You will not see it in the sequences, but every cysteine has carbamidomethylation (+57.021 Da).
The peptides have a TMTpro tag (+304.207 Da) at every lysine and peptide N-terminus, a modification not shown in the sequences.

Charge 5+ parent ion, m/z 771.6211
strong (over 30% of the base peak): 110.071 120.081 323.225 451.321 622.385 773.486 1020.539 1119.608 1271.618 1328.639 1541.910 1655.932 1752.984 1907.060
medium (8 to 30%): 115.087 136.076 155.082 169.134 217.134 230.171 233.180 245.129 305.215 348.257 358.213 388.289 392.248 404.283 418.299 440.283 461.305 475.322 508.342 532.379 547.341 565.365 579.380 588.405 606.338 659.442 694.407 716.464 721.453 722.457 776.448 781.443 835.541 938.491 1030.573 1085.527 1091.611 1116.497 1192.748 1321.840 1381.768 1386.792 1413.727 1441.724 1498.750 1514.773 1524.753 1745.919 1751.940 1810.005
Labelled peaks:
| m/z | ion |
|---|---|
| 451.321 | y1 |
| 1655.932 | y12 |
| 1752.984 | y13 |
| 1810.005 | y14 |
| 1907.060 | y15 |
| 404.283 | b1 |
| 475.322 | b2 |
| 588.405 | b3 |
| 659.442 | b4 |
| 716.464 | b5 |
| 773.486 | b6 |
| 1030.573 | b8 |
| 305.215 | tag ion |
Leading candidate: VALAGGPCPPASGPASGPVPGPPVERPPLATDEK
Probability correct: 90%
Molecular formula: C159[13C]14H279N41[15N]4O51S
Theoretical neutral mass: 3853.0693 Da
Precursor mass error: -0.1 ppm
Intensity explained: 25%
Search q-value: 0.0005
Source protein: F-box/LRR-repeat protein 16 (Fbxl16, Q5MJ12)
Organism: Rattus norvegicus
Observed mass: 3853.069 Da

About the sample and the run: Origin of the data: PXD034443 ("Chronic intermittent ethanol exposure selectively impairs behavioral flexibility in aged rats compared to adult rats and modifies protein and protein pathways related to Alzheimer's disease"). The material is from Rattus norvegicus. Protease: trypsin. MS/MS acquired on Q Exactive HF.